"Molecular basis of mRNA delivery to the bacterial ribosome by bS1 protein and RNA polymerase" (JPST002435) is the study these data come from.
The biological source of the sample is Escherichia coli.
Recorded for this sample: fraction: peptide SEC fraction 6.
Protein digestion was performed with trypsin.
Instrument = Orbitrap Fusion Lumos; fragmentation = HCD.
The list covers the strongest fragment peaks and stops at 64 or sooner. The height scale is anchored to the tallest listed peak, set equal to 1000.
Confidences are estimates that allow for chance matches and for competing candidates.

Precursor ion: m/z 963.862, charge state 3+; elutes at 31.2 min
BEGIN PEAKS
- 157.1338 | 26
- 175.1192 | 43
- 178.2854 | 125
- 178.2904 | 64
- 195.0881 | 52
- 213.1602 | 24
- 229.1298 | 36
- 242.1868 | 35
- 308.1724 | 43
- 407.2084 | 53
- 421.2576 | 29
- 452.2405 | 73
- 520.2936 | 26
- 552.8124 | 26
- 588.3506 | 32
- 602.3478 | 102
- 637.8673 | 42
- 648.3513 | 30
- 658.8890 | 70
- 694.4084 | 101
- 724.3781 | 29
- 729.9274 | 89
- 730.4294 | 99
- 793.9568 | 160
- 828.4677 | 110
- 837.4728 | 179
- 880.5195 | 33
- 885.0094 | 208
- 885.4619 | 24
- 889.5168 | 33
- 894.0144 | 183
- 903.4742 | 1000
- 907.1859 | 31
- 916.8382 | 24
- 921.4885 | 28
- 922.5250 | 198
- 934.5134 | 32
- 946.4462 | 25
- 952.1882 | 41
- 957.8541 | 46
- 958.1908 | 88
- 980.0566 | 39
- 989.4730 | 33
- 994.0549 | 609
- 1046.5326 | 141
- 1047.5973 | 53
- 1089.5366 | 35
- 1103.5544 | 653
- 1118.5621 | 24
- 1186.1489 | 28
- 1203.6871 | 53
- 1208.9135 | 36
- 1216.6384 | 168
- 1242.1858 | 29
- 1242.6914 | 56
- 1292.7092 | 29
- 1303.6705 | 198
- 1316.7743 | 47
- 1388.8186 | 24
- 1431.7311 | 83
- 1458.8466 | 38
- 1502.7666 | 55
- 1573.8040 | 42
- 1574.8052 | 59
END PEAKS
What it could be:
  GHIINKGE[Methyl]AIGVIAAQSIGE[Methyl]PGTQLTMR	moderate, 80%
  GHIINK[Methyl]GEAIGVIAAQSIGE[Methyl]PGTQLTMR	very low, 10%
The site of the modification is ambiguous.
Organism: Escherichia coli; Neutral mass: 2888.564 Da
Peaks accounted for for the leading candidate:
903.4742  y8
1103.5544  y10
994.0549  b20++
885.0094  b18-H2O++
922.5250  b19++
1303.6705  y12
894.0144  b18++
837.4728  b17++
1216.6384  y11
793.9568  b16++
1046.5326  y9
828.4677  b17-H2O++
602.3478  b12++
694.4084  b14++
730.4294  b15++ M+1
729.9274  b15++
958.1908  precursor-NH3+++
1431.7311  y13
452.2405  y8++
658.8890  b13++
1574.8052  y15 M+1
1242.6914  b25++ M+1
1502.7666  y14
1047.5973  b10
1203.6871  b12
407.2084  y3
195.0881  b2
1316.7743  b13
957.8541  precursor-H2O+++
175.1192  y1
308.1724  b3
1573.8040  y15
1458.8466  b15
934.5134  b9
648.3513  y5
421.2576  b4
1292.7092  b26++
1242.1858  b25++
552.8124  b11++
520.2936  y4
213.1602  int(VI)
885.4619  y8-H2O